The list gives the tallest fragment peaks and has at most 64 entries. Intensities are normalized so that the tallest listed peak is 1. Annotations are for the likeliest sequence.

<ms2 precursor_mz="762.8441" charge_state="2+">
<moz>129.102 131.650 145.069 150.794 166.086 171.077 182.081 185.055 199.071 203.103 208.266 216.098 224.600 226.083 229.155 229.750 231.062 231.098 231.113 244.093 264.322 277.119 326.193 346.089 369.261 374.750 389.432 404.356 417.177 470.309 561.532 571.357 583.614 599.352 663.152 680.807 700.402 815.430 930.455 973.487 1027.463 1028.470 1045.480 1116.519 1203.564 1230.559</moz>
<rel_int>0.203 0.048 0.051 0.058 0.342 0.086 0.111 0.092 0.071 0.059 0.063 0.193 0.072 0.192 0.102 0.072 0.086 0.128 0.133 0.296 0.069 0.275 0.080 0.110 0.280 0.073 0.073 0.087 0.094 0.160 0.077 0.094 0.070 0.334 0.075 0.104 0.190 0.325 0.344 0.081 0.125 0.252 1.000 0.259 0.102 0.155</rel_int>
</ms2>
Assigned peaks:
- 166.086: y1 +F
- 369.261: b3 +RVL
- 470.309: b4 +T
- 599.352: b5 +E
- 700.402: b6 +T
- 815.430: b7 +D
- 930.455: b8 +D
- 1045.480: b9 +D
- 1116.519: b10 +A
- 1230.559: b11 +N
- 277.119: y2-H2O
- 1027.463: b9-H2O
- 571.357: a5
- 203.103: int. TE-CO
- 216.098: int. NE-CO
- 226.083: int. NE-H2O
- 231.062: int. DD
- 231.098: int. TE
- 244.093: int. NE
- 346.089: int. DDD
Suggested sequence: RVLTETDDDANEF
Estimated probability: 99%
Competing matches: none found
Theoretical neutral mass: 1523.6740 Da | Explained intensity: 67% | Cleavages seen: 10 of 12 | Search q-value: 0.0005 | Species: Caenorhabditis elegans | Neutral mass: 1523.674 Da

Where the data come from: Source species: Caenorhabditis elegans. Recorded for this sample: strain: syp-4::ha(ie29); gfp::cosa-1(meIs8); genotype: HA-tagged SYP-4, GFP-tagged COSA-1; material: meiotic nuclei from germline; time: young adult (48 hours after L1); medium: peptone-enriched nematode growth medium with E. coli OP50; treatment: bait: anti-HA antibody (SYP-4::HA); extract: anti-HA immunoprecipitation, in-gel digestion. Proteins were cut into peptides with chymotrypsin.